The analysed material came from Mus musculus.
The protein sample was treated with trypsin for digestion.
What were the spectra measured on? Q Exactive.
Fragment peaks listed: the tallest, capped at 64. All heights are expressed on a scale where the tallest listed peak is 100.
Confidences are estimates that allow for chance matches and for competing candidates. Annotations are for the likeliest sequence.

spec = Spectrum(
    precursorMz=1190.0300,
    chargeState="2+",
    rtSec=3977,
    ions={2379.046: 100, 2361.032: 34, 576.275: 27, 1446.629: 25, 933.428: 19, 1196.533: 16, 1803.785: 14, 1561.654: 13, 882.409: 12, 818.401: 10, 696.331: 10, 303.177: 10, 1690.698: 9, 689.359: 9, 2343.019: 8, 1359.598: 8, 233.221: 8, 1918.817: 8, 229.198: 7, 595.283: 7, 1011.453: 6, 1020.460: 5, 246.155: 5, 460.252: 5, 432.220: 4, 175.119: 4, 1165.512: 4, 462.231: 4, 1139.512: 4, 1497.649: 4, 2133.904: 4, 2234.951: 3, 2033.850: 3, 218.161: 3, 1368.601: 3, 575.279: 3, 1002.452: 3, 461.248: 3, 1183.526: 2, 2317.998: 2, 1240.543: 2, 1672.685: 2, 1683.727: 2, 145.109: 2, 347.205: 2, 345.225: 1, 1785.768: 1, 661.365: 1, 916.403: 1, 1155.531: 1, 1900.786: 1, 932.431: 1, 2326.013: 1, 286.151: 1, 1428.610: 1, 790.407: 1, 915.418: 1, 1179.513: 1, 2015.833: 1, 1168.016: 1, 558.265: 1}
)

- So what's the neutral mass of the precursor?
  With 1.00728 as the proton mass, (m/z − 1.00728) × 2 = 2378.045 Da.

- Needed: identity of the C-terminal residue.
  R = arginine.

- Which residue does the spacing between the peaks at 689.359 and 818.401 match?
  Spacing 129.042 -> glutamate (E), residue mass 129.043.

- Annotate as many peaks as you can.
  2379.046 precursor | 576.275 b4 | 1446.629 y11 | 933.428 b7 | 1196.533 y9 | 1803.785 y14 | 1561.654 y12 | 882.409 y6 | 818.401 b6 | 696.331 y5 | 303.177 y2 | 1690.698 y13 | 689.359 b5 | 1359.598 y10 | 1918.817 y15 | 595.283 y4 | 1011.453 y7 | 1020.460 b8 | 246.155 b1 | 432.220 y3 | 175.119 y1 | 1165.512 b9-H2O | 1139.512 y8 | 1497.649 b12 | 2133.904 y17 | 218.161 a1 | 1368.601 b11 | 1002.452 b8-H2O | 461.248 b3 | 1183.526 b9 | 1240.543 b10 | 1672.685 y13-H2O | 1683.727 b13 | 145.109 whole tag | 347.205 b2 | 1785.768 y14-H2O | 661.365 a5 | 916.403 b7-NH3 | 1155.531 a9 | 1900.786 y15-H2O | 286.151 y2-NH3 | 1428.610 y11-H2O | 790.407 a6 | 915.418 b7-H2O | 1179.513 y9-NH3 | 2015.833 y16-NH3 | 558.265 b4-H2O

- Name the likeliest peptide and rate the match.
  1) (itraq4)-TTNDLEDSYGQEWTYEQR [99%]

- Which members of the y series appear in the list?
  y1, y2, y3, y4, y5, y6, y7, y8, y9, y10, y11, y12, y13, y14, y15 and y17.

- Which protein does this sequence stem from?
  Sodium/potassium-transporting ATPase subunit alpha-2 (Atp1a2, Q6PIE5), residues 891 to 908.